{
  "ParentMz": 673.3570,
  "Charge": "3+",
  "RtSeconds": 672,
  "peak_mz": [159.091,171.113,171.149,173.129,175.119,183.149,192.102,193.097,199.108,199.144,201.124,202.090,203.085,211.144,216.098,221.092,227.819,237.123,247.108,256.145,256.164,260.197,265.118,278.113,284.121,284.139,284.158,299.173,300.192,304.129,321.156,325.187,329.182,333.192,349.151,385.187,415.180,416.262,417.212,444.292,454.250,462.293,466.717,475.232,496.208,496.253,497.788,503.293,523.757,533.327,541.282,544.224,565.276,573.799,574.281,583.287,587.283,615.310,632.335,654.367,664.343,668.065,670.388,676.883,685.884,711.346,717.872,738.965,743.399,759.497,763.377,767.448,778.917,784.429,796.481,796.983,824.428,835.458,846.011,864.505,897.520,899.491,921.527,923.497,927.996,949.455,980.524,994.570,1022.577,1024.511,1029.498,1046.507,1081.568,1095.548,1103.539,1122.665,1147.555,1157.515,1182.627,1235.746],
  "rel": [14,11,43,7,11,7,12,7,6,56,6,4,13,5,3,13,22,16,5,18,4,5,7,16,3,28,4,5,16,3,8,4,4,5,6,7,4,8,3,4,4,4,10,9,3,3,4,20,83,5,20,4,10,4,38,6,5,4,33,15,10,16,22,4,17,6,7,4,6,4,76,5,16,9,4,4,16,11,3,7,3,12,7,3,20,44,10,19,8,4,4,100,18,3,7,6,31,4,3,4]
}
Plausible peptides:
1. YGGALADQRPDDLLATTLK - 90%
Mods: none | Chemical formula: C88H144N24O30 | Theoretical neutral mass: 2017.0480 Da | Cleavages seen: 11 of 18 | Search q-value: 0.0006
Peak labels: a2 = 193.097 | b2 = 221.092 | y2 = 260.197 | b3 = 278.113 | a4 = 321.156 | b4 = 349.151 | y4 = 462.293 | y5 = 533.327 | y12-H2O^2 = 676.883 | y12^2 = 685.884 | y13^2 = 743.399 | y7 = 759.497 | y14^2 = 778.917 | y15^2 = 835.458 | y17^2 = 899.491 | y18^2 = 927.996
Likely interfering peptide: VVTPWMESGIAR/2 at m/z 673.35, with y1 = 175.119 | b2 = 199.144 | b3 = 300.192 | y4 = 416.262 | y5 = 503.293 | y6 = 632.335 | y7 = 763.377 | y8 = 949.455 | y9 = 1046.507 | y10 = 1147.555

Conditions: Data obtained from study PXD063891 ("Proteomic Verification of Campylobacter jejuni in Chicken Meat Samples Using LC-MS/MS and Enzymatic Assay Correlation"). Experimental condition: material: bacterial colonies isolated from retail chicken meat; medium: selective agar, microaerobic, 37 °C; extract: whole-cell lysate, in-gel trypsin digest. Digestion protease: trypsin. These spectra were measured on Orbitrap Exploris 240.